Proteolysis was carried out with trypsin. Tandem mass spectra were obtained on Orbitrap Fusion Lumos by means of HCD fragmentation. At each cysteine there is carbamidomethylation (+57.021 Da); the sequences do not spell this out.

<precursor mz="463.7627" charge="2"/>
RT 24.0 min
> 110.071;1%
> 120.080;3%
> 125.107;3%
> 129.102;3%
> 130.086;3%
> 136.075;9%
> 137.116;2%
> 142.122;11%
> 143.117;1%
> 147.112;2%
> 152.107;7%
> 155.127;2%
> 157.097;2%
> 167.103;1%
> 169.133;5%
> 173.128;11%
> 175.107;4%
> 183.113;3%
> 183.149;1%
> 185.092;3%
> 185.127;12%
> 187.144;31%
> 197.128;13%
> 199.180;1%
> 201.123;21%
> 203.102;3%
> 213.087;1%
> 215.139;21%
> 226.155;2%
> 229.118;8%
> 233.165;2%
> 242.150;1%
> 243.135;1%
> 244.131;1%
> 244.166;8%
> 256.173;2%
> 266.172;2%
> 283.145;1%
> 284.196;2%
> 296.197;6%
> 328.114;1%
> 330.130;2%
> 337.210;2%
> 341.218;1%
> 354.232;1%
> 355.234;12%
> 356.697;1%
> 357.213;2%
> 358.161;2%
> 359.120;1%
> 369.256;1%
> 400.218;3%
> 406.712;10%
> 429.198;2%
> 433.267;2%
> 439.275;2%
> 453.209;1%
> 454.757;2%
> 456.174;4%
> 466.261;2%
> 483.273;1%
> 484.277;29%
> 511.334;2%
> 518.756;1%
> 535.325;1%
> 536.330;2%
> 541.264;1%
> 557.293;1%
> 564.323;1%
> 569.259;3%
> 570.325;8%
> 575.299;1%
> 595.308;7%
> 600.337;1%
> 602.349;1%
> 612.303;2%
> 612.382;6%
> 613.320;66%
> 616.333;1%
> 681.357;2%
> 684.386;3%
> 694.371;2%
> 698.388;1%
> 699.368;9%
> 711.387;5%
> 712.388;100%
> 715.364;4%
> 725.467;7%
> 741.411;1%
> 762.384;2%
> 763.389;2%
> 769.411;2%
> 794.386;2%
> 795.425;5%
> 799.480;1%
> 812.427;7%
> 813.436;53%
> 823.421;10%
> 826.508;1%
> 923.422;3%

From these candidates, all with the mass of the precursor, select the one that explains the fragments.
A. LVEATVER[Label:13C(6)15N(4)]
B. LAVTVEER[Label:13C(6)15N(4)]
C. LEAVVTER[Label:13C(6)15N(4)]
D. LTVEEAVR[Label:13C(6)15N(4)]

D
Matched b and y fragment ions: 2 for A, 3 for B, 4 for C and 9 for D.

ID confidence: high, 99%
Assigned peaks: y6 at 712.388, y5 at 613.320, y7 at 813.436, a2 at 187.144, y4 at 484.277, int. TV at 201.123, b2 at 215.139, b2-H2O at 197.128, y1 at 185.127, y3 at 355.234, int. TV-CO at 173.128, int. VE at 229.118, y5-H2O at 595.308, b3-H2O at 296.197, y7-H2O at 795.425, int. TV-H2O at 183.113, int. VEEA at 429.198, y4-H2O at 466.261, y6-H2O at 694.371, y2 at 284.196, int. VEE at 358.161, precursor-H2O^2 at 454.757, int. EEA at 330.130, y6^2 at 356.697